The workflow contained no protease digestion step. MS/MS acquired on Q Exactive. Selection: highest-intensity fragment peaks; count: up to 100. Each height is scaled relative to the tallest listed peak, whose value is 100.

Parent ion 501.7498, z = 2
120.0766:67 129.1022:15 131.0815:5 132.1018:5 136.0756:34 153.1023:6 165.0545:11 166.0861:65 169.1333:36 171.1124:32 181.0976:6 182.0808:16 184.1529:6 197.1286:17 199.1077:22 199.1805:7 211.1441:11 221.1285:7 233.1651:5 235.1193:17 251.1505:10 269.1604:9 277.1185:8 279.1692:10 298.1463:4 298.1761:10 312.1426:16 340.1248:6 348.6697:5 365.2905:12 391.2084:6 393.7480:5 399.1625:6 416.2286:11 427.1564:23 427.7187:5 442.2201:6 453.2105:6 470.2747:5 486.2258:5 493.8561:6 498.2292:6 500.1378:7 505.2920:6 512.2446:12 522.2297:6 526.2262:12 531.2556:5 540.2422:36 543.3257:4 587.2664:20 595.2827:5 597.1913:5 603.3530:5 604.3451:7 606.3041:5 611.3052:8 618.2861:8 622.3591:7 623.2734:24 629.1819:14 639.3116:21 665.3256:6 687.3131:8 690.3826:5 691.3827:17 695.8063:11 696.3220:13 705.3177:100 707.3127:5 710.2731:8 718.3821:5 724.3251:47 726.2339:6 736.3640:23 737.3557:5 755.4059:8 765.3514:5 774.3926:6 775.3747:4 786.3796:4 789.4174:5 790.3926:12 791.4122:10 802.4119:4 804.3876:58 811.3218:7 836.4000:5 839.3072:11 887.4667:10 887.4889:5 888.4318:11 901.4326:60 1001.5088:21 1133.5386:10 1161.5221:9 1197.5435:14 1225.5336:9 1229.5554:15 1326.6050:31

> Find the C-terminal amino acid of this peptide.
It is phenylalanine (F).

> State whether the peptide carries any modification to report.
No reportable modification.

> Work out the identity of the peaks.
705.3177 (y6), 166.0861 (y1), 901.4326 (y8), 804.3876 (y7), 724.3251 (b7), 171.1124 (a2), 623.2734 (int PVSSDH), 427.1564 (int SSDH), 199.1077 (b2), 587.2664 (b6), 416.2286 (y3), 298.1761 (b3), 279.1692 (y2), 618.2861 (y5), 687.3131 (y6-18), 181.0976 (b2-18), 453.2105 (int SDHL), 340.1248 (int SDH), 442.2201 (y8-18^2+), 531.2556 (y4), 786.3796 (y7-18)

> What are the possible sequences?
{"TPVSSDHLF": "99%"}

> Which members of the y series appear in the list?
y1, y2, y3, y4, y5, y6, y7 and y8.